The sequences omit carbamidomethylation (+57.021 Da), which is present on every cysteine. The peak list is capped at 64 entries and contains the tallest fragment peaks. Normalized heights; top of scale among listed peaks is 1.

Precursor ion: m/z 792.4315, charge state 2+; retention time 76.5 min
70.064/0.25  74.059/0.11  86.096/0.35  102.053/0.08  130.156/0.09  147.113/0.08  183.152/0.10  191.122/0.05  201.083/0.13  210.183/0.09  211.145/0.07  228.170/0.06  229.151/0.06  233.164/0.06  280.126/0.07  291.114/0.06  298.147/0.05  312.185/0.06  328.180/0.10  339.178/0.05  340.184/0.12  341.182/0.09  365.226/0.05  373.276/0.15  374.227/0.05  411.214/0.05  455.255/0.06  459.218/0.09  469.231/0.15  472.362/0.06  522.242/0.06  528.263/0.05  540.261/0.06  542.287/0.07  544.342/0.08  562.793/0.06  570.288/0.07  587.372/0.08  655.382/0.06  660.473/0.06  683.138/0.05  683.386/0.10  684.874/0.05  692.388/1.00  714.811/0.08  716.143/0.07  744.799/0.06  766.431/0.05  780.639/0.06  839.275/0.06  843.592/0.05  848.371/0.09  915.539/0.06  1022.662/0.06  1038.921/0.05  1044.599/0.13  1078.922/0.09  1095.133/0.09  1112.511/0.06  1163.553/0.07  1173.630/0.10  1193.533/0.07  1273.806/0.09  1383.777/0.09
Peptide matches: {"EAPLEETNLDVLLK": "99%"}
Molecular formula: C70H118N16O25
Mass error: +1.9 ppm
Backbone bonds with an ion: 8 of 13
Protein match: VWFA domain-containing protein (L484_023908, W9R5A0)
Order taken from the database: E1-A2, P3-L4, T7-L9
Assignments: 70.064 imm(P), 74.059 imm(T), 86.096 imm(L/I), 102.053 a1, 147.113 y1, 201.083 b2, 211.145 internal PL, 280.126 b3-H2O, 340.184 internal PLE, 373.276 y3, 540.261 b5, 587.372 y5, 683.386 y12-H2O 2+, 692.388 y12 2+, 915.539 y8, 1044.599 y9, 1112.511 b10, 1173.630 y10, 1383.777 y12

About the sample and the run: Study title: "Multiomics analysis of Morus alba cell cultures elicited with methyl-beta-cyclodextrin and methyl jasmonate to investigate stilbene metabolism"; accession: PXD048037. Derived from Morus alba. Lyophilized cells washed, phenol protein extraction, methanol/ammonium acetate precipitation, trypsin digestion, C18 cleanup; Agilent 1290 UHPLC with AdvanceBio Peptide mapping column, 3-40% ACN gradient, 6550 iFunnel Q-TOF, Auto MS/MS top 20, label-free. The sample: material: suspension culture cells; extract: total protein, phenol extraction, tryptic digest; time: 72 h. The protein sample was treated with trypsin for digestion. Data were collected with CID fragmentation on 6550 iFunnel Q-TOF LC/MS.